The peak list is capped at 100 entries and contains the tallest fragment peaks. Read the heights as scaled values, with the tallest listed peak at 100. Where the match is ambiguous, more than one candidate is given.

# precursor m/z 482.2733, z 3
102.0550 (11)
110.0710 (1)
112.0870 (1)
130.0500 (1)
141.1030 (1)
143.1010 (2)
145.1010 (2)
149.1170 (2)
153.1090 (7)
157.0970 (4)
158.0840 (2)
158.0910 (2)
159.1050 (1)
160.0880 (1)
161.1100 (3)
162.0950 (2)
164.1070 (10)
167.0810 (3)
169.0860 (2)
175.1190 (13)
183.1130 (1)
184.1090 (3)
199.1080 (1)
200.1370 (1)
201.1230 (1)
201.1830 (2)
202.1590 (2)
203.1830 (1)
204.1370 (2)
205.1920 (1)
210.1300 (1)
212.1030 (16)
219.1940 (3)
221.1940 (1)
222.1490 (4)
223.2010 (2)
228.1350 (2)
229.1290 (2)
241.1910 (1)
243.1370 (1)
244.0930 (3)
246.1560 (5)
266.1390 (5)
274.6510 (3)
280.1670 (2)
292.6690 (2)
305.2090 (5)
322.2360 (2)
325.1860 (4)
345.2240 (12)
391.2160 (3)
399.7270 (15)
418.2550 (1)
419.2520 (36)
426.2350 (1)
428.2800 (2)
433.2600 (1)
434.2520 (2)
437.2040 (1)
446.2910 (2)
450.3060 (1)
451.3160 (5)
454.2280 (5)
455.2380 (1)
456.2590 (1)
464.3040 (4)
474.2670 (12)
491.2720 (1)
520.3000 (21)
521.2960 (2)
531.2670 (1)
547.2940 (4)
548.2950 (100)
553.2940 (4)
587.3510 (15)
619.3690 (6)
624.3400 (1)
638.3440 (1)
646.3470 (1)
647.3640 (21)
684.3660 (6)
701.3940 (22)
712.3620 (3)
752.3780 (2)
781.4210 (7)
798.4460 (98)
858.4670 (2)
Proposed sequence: [iTRAQ8plex]-NEVPNLEVAR 99%
Modifications: an iTRAQ 8-plex tag on the N-terminus; Elemental formula: C55[13C]7H105N18[15N]O20; Error: -0.5 ppm; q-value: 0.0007
Peak assignments:
ion	m/z
immonium E	102.0550
immonium R-NH3	112.0870
y1-NH3	158.0910
y1	175.1190
internal-PN-CO	184.1090
internal-PN	212.1030
internal-NL	228.1350
y2-NH3	229.1290
y2	246.1560
internal-PNL	325.1860
y3	345.2240
y7-NH3++	391.2160
y7++	399.7270
b1	419.2520
internal-PNLE	454.2280
y4-H2O	456.2590
y4	474.2670
a2	520.3000
b2-NH3	531.2670
b2	548.2950
internal-PNLEV	553.2940
y5	587.3510
a3	619.3690
b3	647.3640
y6-NH3	684.3660
y6	701.3940
y7-NH3	781.4210
y7	798.4460
b5	858.4670

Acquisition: This one is from Phaeodactylum tricornutum. Sample details: material: cells. The proteins had been digested by trypsin. MS/MS acquired on LTQ Orbitrap Velos.